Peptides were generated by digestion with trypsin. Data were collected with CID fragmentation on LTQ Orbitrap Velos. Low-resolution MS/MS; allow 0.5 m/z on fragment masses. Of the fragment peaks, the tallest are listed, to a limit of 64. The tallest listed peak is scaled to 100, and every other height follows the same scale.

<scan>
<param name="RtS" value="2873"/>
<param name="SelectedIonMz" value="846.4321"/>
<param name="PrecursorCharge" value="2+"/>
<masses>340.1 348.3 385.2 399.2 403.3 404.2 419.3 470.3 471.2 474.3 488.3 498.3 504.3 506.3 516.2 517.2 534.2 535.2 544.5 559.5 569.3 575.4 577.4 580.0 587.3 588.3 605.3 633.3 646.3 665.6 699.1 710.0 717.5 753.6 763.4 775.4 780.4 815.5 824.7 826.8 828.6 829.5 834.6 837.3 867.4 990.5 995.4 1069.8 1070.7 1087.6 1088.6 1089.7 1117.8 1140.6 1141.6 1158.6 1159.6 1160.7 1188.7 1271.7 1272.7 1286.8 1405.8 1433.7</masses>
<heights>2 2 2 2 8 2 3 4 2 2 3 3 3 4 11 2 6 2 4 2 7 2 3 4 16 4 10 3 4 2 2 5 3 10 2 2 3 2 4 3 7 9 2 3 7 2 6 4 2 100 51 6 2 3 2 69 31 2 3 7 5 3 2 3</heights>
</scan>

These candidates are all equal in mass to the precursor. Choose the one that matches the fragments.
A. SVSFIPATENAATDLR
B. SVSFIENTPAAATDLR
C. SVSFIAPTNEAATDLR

Choice C (SVSFIAPTNEAATDLR).

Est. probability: 0.99
Matched peaks: 1087.6: y10, 1158.6: y11, 1088.6: y10 M+1, 1159.6: y11 M+1, 587.3: b6-H2O, 516.2: b5-H2O, 753.6: y14++, 605.3: b6, 534.2: b5, 710.0: y13++, 646.3: y6, 506.3: a5, 1140.6: y11-H2O, 504.3: y4, 1188.7: b12, 577.4: a6, 775.4: y7, 385.2: y3-H2O, 575.4: y5, 535.2: b5 M+1, 990.5: y9